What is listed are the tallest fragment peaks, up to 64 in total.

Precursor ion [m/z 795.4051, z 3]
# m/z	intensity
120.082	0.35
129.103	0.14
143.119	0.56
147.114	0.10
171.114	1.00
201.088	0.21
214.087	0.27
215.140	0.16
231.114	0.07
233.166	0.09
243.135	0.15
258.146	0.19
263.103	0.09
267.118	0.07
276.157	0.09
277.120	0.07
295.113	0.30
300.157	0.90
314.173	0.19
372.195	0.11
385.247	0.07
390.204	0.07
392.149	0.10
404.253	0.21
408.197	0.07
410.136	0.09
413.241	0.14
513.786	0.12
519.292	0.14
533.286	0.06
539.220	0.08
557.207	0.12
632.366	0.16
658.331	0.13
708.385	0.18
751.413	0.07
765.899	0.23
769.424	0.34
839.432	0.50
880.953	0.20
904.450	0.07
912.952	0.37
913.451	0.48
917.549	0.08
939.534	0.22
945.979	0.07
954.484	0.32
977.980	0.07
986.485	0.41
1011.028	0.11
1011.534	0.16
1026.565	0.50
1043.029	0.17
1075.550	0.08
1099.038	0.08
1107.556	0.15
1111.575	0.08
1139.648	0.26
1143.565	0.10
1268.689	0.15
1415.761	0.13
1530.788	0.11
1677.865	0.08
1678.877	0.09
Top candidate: VAELFM[+15.9949]FDFEISGIHLDKEK
How sure: 99%
PTMs: oxidation on M6 | Chemical formula: C110H166N24O33S | Theoretical neutral mass: 2383.1770 Da | Bond coverage: 16 of 19 | Taxon: Homo sapiens | Precursor neutral mass: 2383.193 Da
Annotation: 120.082 immonium F; 129.103 y1-H2O; 143.119 a2; 147.114 y1; 171.114 b2; 201.088 internal AE; 215.140 internal EL-CO; 243.135 internal EL; 258.146 y2-H2O; 263.103 internal FD; 267.118 internal FM[+15.9949]-CO; 276.157 y2; 277.120 internal FE; 295.113 internal FM[+15.9949]; 300.157 b3; 314.173 internal AEL; 372.195 internal ELF-H2O; 385.247 a4; 390.204 internal ELF; 392.149 internal DFE; 404.253 y3; 408.197 internal LFM[+15.9949]; 413.241 b4; 513.786 y9++; 539.220 internal FDFE; 557.207 internal FM[+15.9949]FD; 632.366 y5; 708.385 y12++; 751.413 y6-H2O; 765.899 y13++; 769.424 y6; 839.432 y14++; 880.953 y15-CH4SO++; 912.952 y15++; 913.451 y15++ isotope; 939.534 y8; 954.484 y16-CH4SO++; 977.980 y16-NH3++; 986.485 y16++; 1011.028 y17-CH4SO++; 1011.534 y17-CH4SO++ isotope; 1026.565 y9; 1043.029 y17++; 1075.550 y18-CH4SO++; 1099.038 y18-NH3++; 1107.556 y18++; 1139.648 y10; 1268.689 y11; 1415.761 y12; 1530.788 y13; 1677.865 y14; 1678.877 y14 isotope

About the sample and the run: The sample material stems from Homo sapiens. The digestion used trypsin. Tandem mass spectra were obtained by HCD.